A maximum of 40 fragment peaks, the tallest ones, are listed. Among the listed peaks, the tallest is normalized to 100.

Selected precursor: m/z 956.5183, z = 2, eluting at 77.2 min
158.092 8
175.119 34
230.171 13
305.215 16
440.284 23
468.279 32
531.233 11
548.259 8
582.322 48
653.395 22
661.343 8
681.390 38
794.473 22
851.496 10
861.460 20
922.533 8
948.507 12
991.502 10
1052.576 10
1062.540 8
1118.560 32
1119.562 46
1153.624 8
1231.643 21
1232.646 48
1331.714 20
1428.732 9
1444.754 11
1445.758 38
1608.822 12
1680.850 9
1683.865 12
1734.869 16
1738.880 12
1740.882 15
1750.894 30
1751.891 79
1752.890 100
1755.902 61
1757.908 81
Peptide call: [+304.2071]-YNVLGAETVLNQMR
Probability: 0.99
Formula: C77[13C]7H139N21[15N]2O25S
Theoretical neutral mass: 1911.0209 Da
Backbone bonds with an ion: 10 of 13
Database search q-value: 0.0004
Source protein: Heterogeneous nuclear ribonucleoprotein U-like protein 2 (HNRNPUL2, Q1KMD3)
Protein positions: 481-494
Organism: Homo sapiens
Precursor neutral mass: 1911.022 Da
Order taken from the database: T8-V9, N11-M13
Peaks accounted for: {"582.32": "b2", "681.39": "b3", "175.12": "y1", "1118.56": "y10", "468.28": "b1", "440.28": "a1", "653.40": "a3", "794.47": "b4", "1231.64": "y11", "861.46": "y7", "305.22": "whole tag", "1444.75": "y13", "531.23": "y4-NH3", "851.50": "b5", "548.26": "y4", "158.09": "y1-NH3", "922.53": "b6", "661.34": "y5"}

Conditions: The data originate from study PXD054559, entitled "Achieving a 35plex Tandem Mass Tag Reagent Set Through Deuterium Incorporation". The sample under study is from Homo sapiens. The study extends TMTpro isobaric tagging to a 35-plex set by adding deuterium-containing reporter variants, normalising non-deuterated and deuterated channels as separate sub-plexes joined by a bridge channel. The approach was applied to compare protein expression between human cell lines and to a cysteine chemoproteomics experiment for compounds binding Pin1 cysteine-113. Experimental condition: material: cells. Digestion protease: trypsin. These are HCD spectra.